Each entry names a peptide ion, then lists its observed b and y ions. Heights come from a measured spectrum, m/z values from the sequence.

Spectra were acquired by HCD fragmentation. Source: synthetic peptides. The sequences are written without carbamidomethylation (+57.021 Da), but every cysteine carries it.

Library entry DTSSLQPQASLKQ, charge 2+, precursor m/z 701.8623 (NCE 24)
  771.436 100 y7
  632.289 20 b6
  899.495 20 y8
  275.171 16 y2
  504.230 12 b5
  475.287 11 y4
  147.076 8 y1
  593.825 8 y11++
  1012.579 8 y9
  546.325 7 y5
  391.146 6 b4
  217.082 6 b2
  1099.611 6 y10
  928.437 4 b9
  388.255 4 y3
  1186.643 3 y11
  1128.553 3 b11
  550.309 2 y10++
  857.400 2 b8
  674.383 2 y6
  1015.469 1 b10
  304.114 1 b3
  450.251 1 y8++
  506.793 1 y9++
  1256.648 1 b12
  386.222 1 y7++
  644.349 1 y12++
  729.341 1 b7

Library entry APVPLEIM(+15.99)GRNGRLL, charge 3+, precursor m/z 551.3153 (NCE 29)
  692.890 100 y12++
  169.097 26 b2
  742.424 12 y13++
  268.166 9 b3
  644.364 7 y11++
  587.822 7 y10++
  132.102 7 y1
  523.300 3 y9++
  790.951 2 y14++
  245.186 1 y2
  365.218 1 b4

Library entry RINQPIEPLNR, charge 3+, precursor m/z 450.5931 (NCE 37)
  512.294 100 b4
  499.299 80 y4
  175.119 41 y1
  628.341 34 y5
  384.235 27 b3
  402.246 10 y3
  289.162 8 y2
  250.153 8 y4++
  256.651 7 b4++
  270.192 7 b2
  741.425 7 y6
  838.478 5 y7
  722.431 4 b6
  851.473 2 b7
  192.621 2 b3++

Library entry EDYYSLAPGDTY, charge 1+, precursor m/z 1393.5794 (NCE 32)
  552.230 100 y5
  623.267 21 y6
  408.140 11 b3
  245.077 10 b2
  283.129 6 y2
  182.081 3 y1
  658.235 3 b5
  398.156 2 y3
  571.203 2 b4
  771.320 1 b6
  455.177 1 y4
  842.357 1 b7

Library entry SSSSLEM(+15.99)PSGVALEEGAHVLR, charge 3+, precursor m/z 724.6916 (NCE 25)
  717.889 100 y14++
  855.928 35 y16++
  791.406 34 y15++
  912.470 13 y17++
  955.986 8 y18++
  910.474 8 y8
  999.502 7 y19++
  175.071 7 b2
  1094.595 6 y10
  462.219 6 b5
  669.362 6 y13++
  738.297 6 b7
  652.389 6 y6
  781.432 6 y7
  591.262 5 b6
  1023.558 5 y9
  625.846 4 y12++
  175.119 4 y1
  547.801 4 y10++
  349.135 4 b4
  1434.770 4 y14
  288.203 3 y2
  524.330 3 y4
  512.283 2 y9++
  1149.509 2 b12
  387.271 2 y3
  597.336 2 y11++
  595.367 1 y5
  262.669 1 y4++
  262.103 1 b3
  455.741 1 y8++
  391.219 1 y7++
  326.698 1 y6++

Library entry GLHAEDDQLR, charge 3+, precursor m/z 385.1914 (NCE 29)
  288.203 100 y2
  175.119 66 y1
  416.262 53 y3
  308.172 36 b3
  508.251 32 b5
  623.278 24 b6
  379.209 23 b4
  531.289 18 y4
  738.305 12 b7
  369.656 11 b7++
  312.143 6 b6++
  646.315 6 y5
  492.231 5 y8++
  254.629 4 b5++
  866.364 3 b8
  171.113 2 b2
  266.148 2 y4++
  208.634 2 y3++
  144.605 1 y2++
  775.358 1 y6
  846.395 1 y7
  154.589 1 b3++
  548.773 1 y9++
  190.108 1 b4++

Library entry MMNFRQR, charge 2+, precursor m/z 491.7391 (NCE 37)
  175.119 100 y1
  426.219 26 y6++
  303.178 25 y2
  263.088 23 b2
  680.301 19 b5
  377.131 15 b3
  720.390 12 y5
  851.430 10 y6
  303.677 6 y4++
  360.699 6 y5++

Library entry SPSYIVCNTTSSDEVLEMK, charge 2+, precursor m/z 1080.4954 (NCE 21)
  1513.651 100 y13
  1612.719 82 y14
  647.340 58 b6
  548.271 56 b5
  520.280 47 y4
  1353.620 36 y12
  1138.530 33 y10
  407.196 27 y3
  278.153 27 y2
  1725.803 24 y15
  435.187 23 b4
  1239.577 23 y11
  619.348 22 y5
  950.450 21 y8
  988.453 21 y17++
  1753.795 21 b16
  1037.482 21 y9
  807.371 18 b7
  944.937 17 y16++
  1640.711 16 b15
  1123.509 14 b10
  1882.838 13 b17
  921.413 11 b8
  1022.461 10 b9
  863.418 10 y7
  1036.979 9 y18++
  748.391 8 y6
  1975.899 7 y17
  147.113 6 y1
  185.092 6 b2
  1210.541 5 b11
  272.124 5 b3
  1412.600 5 b13

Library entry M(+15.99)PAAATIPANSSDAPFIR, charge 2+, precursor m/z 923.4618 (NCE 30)
  1174.585 100 y11
  603.361 23 y5
  245.095 15 b2
  1388.717 14 y13
  1459.754 13 y14
  387.170 12 b4
  1287.669 10 y12
  458.207 10 b5
  316.133 9 b3
  1530.791 8 y15
  559.254 7 b6
  532.324 6 y4
  1077.532 3 y10
  175.119 3 y1
  587.796 3 y11++
  892.452 3 y8
  1006.495 3 y9
  672.339 2 b7
  1601.828 2 y16
  644.338 2 y12++
  805.420 1 y7

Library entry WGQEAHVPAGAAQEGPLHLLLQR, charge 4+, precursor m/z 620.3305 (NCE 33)
  835.970 100 y16++
  557.649 53 y16+++
  751.926 35 y14++
  787.444 24 y15++
  523.827 23 y9++
  709.305 21 b6
  764.745 21 y22+++
  642.430 20 y5
  529.346 20 y4
  1046.647 20 y9
  687.896 19 y12++
  355.156 17 b6++
  779.489 16 y6
  390.248 14 y6++
  808.374 14 b7
  588.348 10 y10++
  1175.690 10 y10
  416.262 10 y3
  175.119 9 y1
  989.625 9 y8
  885.505 8 y17++
  723.415 7 y13++
  652.378 7 y11++
  495.316 7 y8++
  303.178 6 y2
  1303.748 5 y11
  244.108 4 b2
  404.690 4 b7++
  572.246 3 b5
  590.672 3 y17+++
  1374.785 3 y12
  372.167 2 b3
  954.034 2 y18++
  552.765 1 b11++

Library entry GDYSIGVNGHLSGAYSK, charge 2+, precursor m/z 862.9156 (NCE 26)
  862.442 100 y8
  1189.596 40 y12
  1033.506 22 y10
  776.891 20 y15++
  651.844 15 y13++
  695.360 14 y14++
  595.302 12 y12++
  919.463 12 y9
  423.151 11 b4
  612.299 10 y6
  234.145 9 y2
  397.208 7 y3
  1132.575 7 y11
  725.383 6 y7
  1302.680 5 y13
  1113.532 5 b11
  525.267 5 y5
  336.119 5 b3
  1000.448 5 b10
  536.235 4 b5
  692.325 4 b7
  834.405 4 y16++
  1200.564 3 b12
  147.113 3 y1
  1491.686 3 b15
  1328.623 3 b14
  1389.712 2 y14
  806.368 2 b8
  593.257 2 b6
  517.257 1 y10++

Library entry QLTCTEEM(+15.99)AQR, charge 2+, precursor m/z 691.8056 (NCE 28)
  1141.461 100 y9
  880.383 83 y7
  242.150 60 b2
  779.335 60 y6
  650.293 53 y5
  1040.414 53 y8
  520.710 37 y8++
  571.234 34 y9++
  343.198 30 b3
  374.215 29 y3
  175.119 28 y1
  521.250 25 y4
  303.178 18 y2
  862.361 9 b7
  1254.545 6 y10
  627.776 5 y10++
  503.228 3 b4
  440.695 2 y7++
  604.276 2 b5
  733.319 1 b6
  1080.434 1 b9
  1009.396 1 b8

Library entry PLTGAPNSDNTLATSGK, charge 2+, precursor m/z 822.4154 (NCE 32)
  1204.580 100 y12
  211.144 41 b2
  602.794 35 y12++
  440.250 29 b5
  312.192 22 b3
  463.251 21 y5
  369.213 20 b4
  1433.687 19 y15
  392.214 19 y4
  1332.639 18 y14
  291.166 16 y3
  791.426 13 y8
  993.485 12 y10
  204.134 11 y2
  1275.618 9 y13
  576.335 8 y6
  1107.528 8 y11
  677.383 6 y7
  906.453 5 y9
  147.113 5 y1
  638.312 4 y13++
  717.347 4 y15++
  853.405 3 b9
  1546.771 2 y16
  1068.496 2 b11
  1252.617 2 b13

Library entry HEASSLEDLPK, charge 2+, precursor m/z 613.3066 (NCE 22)
  959.504 100 y9
  267.109 81 b2
  244.166 60 y2
  982.448 50 b9
  1088.547 42 y10
  357.250 28 y3
  869.364 26 b8
  888.467 20 y8
  338.146 11 b3
  472.277 9 y4
  801.435 9 y7
  754.337 7 b7
  425.178 6 b4
  625.294 5 b6
  601.319 5 y5
  714.403 2 y6
  147.113 1 y1